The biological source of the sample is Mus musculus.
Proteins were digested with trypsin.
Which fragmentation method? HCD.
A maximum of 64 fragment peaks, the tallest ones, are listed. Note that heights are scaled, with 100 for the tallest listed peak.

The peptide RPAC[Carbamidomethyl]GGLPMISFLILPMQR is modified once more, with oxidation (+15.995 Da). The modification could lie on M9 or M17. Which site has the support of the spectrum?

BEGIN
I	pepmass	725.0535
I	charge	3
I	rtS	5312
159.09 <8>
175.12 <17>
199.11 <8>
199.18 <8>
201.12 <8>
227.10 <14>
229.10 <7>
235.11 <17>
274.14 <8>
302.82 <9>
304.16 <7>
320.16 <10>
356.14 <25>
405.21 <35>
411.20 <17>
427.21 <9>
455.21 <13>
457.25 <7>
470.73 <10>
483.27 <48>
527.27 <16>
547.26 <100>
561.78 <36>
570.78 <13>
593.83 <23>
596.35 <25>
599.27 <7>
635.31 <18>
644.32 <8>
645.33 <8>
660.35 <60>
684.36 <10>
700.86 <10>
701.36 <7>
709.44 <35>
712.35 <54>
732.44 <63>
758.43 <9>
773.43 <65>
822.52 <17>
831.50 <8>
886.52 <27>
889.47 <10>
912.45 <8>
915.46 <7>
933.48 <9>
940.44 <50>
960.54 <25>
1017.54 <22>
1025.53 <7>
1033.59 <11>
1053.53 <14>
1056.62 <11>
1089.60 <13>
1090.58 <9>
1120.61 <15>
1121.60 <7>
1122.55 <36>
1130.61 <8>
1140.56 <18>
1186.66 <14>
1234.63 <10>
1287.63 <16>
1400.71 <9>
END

Site: M17. Peptide: RPAC[Carbamidomethyl]GGLPMISFLILPM[Oxidation]QR. The signal assigned to y4 at 547.26, y5 at 660.35 and y6 at 773.43 is compatible with M17 and not with M9.

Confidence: 99%
Identified fragments: y1 175.12; IS internal 201.12; PM internal 229.10; SF internal 235.11; y4 2+ 274.14; b8 2+ 405.21; b9 2+ 470.73; y4-CH4SO 483.27; b10 2+ 527.27; y4 547.26; b11-H2O 2+ 561.78; b11 2+ 570.78; y5-CH4SO 596.35; b6 599.27; b12-H2O 2+ 635.31; b12 2+ 644.32; y5 660.35; a7 684.36; b13 2+ 700.86; y6-CH4SO 709.44; b7 712.35; y6 773.43; y7 886.52; a9 912.45; b9 940.44; y8 1033.59; b10 1053.53; y9-CH4SO 1056.62; y9 1120.61; b11-H2O 1122.55; b11 1140.56; b12 1287.63; b13 1400.71